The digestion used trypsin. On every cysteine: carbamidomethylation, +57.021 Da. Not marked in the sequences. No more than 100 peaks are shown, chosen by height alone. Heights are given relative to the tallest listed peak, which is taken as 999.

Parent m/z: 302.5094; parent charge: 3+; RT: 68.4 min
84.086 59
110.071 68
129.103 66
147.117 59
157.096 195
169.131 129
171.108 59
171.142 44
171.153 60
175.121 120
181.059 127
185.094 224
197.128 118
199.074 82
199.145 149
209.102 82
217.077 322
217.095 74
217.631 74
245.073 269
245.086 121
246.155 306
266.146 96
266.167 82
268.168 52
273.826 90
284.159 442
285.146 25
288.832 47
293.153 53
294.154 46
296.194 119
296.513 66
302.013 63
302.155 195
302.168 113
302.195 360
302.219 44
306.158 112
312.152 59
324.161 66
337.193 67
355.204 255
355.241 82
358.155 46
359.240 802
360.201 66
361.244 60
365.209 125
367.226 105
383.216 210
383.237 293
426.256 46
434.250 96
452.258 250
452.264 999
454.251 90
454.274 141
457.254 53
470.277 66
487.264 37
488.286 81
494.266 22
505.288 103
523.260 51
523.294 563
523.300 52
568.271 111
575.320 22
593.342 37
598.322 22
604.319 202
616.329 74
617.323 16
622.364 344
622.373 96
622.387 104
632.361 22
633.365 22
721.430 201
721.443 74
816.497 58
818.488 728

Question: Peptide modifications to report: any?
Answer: Modifications to report: none.

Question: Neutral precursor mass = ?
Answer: It is 904.506 Da, since (m/z − 1.00728) × 3 gives that value.

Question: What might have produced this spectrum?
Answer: SPVVAPAHK
Probability: 0.99
Other possibilities: none

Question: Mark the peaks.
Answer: imm. H 110.071, y(1)-H2O 129.103, a(2) 157.096, b(2) 185.094, b(3)-H2O 266.146, internal VAP 268.168, b(3) 284.159, prec-H2O³⁺ 296.513, internal PAH 306.158, y(3) 355.204, b(4) 383.237, y(4)-H2O 434.250, y(4) 452.264, b(5) 454.274, y(5) 523.300, b(7) 622.364, y(6) 622.373, y(7) 721.430, y(8) 818.488

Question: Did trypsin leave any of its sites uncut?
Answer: No, none.